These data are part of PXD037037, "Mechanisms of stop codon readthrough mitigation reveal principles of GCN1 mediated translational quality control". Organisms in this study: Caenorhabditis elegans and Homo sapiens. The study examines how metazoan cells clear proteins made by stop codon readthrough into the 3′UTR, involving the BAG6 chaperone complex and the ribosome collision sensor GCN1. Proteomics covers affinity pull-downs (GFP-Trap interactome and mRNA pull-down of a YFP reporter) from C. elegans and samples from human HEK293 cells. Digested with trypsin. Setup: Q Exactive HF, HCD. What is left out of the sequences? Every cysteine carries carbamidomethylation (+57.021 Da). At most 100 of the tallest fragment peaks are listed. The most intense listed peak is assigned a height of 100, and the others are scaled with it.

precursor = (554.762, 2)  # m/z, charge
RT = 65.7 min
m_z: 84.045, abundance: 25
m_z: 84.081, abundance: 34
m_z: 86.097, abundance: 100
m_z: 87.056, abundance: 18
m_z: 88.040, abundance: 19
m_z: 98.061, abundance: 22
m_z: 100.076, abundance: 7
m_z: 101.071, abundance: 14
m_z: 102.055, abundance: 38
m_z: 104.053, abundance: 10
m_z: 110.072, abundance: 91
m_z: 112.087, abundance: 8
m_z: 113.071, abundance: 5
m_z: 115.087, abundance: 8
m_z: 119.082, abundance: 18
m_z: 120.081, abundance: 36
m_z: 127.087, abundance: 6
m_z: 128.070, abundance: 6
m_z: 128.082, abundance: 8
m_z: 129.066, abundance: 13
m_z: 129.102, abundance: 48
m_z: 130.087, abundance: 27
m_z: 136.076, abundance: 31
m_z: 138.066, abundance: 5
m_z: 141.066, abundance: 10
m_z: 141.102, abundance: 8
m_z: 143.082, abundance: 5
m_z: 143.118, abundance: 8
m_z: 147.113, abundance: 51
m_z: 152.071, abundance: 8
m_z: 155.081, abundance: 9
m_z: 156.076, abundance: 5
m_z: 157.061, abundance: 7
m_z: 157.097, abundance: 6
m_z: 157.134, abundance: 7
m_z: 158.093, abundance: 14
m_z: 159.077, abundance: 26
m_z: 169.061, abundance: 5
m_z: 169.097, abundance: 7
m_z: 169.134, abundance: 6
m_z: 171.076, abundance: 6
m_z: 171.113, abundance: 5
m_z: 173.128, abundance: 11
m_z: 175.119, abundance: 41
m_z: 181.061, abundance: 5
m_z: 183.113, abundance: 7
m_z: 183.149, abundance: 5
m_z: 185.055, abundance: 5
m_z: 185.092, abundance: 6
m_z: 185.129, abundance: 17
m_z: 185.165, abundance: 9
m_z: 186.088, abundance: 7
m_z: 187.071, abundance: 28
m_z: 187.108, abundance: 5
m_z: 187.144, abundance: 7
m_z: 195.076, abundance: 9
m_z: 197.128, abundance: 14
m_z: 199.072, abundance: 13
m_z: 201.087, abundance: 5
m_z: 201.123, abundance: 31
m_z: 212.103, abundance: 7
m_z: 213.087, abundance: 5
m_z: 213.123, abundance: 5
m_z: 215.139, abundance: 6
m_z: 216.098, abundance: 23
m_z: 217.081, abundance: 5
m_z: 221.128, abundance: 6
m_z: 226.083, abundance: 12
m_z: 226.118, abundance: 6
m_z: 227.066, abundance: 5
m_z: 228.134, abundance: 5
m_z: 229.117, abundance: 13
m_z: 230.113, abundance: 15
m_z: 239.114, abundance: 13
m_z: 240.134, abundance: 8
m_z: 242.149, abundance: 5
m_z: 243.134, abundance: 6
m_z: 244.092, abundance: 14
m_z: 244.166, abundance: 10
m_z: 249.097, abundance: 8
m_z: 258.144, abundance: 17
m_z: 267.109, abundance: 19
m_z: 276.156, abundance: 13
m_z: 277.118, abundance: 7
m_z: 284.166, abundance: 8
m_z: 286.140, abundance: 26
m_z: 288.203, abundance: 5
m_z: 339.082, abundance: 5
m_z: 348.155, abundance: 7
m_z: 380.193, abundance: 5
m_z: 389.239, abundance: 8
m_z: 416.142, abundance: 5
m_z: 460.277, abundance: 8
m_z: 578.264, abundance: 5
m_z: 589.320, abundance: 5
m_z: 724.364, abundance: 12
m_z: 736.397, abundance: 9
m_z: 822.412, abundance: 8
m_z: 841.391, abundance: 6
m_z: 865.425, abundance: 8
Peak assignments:
147.11 y1 +K
276.16 y2 +E
389.24 y3 +L
460.28 y4 +A
589.32 y5 +E
736.40 y6 +F
865.43 y7 +E
244.09 b2 +NE
129.10 y1-H2O
130.09 y1-NH3
258.14 y2-H2O
226.08 b2-H2O
227.07 b2-NH3
87.06 a1
216.10 a2
348.16 int. FEA
84.05 imm E-H2O
84.08 imm K-NH3
86.10 imm L/I
102.06 imm E
120.08 imm F
Leading candidate: NEEFEALEK (99%)
Modified residues: none
Intensity explained: 37%
Backbone bonds with an ion: 7 of 8
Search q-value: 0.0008
Protein: MYOsin heavy chain structural genes (myo-5, Q21000)
Taxon: Caenorhabditis elegans
Neutral mass: 1107.509 Da